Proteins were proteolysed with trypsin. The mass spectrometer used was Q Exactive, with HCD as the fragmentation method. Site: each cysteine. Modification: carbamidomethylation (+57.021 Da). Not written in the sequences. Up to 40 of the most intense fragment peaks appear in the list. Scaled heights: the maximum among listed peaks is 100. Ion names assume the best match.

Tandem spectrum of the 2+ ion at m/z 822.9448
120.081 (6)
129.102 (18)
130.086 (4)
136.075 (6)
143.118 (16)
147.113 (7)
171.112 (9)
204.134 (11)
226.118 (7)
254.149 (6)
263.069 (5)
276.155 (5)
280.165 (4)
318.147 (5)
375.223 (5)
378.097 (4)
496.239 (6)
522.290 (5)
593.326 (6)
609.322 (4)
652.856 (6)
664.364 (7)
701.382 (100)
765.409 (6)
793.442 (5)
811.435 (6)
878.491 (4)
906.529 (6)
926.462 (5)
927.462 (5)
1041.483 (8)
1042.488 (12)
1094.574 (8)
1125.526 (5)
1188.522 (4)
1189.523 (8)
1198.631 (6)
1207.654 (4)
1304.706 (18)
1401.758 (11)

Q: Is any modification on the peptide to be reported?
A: No modifications to list.

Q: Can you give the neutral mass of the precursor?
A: The value is 1643.875 Da, the product of (m/z − 1.00728) and 2.

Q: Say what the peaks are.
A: 147.113 y1; 204.134 y2; 496.239 y4; 609.322 y5; 765.409 y7; 878.491 y8; 1094.574 y10; 1207.654 y11; 1304.706 y12; 652.856 y12^2; 1401.758 y13; 701.382 y13^2; 129.102 y1-18; 130.086 y1-17; 226.118 b2-18; 143.118 int. IG-28; 171.112 int. IG; 136.075 Imm-Y

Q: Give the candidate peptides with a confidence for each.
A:
#1 DKPPLTDIGVLYEGK	very strong, 99%